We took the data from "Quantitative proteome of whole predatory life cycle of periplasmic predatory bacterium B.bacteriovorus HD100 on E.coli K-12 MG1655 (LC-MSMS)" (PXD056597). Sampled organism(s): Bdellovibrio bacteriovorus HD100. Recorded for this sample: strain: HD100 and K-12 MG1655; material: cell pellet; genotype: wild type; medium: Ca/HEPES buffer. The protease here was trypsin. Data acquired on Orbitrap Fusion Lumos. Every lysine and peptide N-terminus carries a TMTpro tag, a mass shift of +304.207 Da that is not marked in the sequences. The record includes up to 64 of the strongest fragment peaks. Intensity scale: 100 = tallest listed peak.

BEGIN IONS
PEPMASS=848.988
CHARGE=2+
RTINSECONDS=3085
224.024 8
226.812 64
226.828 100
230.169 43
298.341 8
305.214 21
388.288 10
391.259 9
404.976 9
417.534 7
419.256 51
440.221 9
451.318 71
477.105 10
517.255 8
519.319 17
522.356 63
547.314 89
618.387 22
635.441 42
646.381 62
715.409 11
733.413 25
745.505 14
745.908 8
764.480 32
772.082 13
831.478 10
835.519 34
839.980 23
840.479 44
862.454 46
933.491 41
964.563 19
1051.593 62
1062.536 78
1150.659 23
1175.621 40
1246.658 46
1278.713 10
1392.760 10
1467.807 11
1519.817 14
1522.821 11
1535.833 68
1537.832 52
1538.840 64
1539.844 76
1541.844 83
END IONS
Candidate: NQVSEAELAK
Est. probability: 0.99
Other contenders: none
Elemental formula: C61[13C]14H127N15[15N]4O24
Calculated mass: 1695.9652 Da
Species: Bdellovibrio bacteriovorus
Interpreted peaks: 451.32 -> y1, 522.36 -> y2, 635.44 -> y3, 764.48 -> y4, 835.52 -> y5, 964.56 -> y6, 1051.59 -> y7, 1150.66 -> y8, 1278.71 -> y9, 419.26 -> b1, 547.31 -> b2, 646.38 -> b3, 733.41 -> b4, 862.45 -> b5, 933.49 -> b6, 1062.54 -> b7, 1175.62 -> b8, 1246.66 -> b9, 715.41 -> b4-H2O, 391.26 -> a1, 519.32 -> a2, 618.39 -> a3, 839.98 -> precursor-H2O++, 840.48 -> precursor-NH3++, 305.21 -> intact tag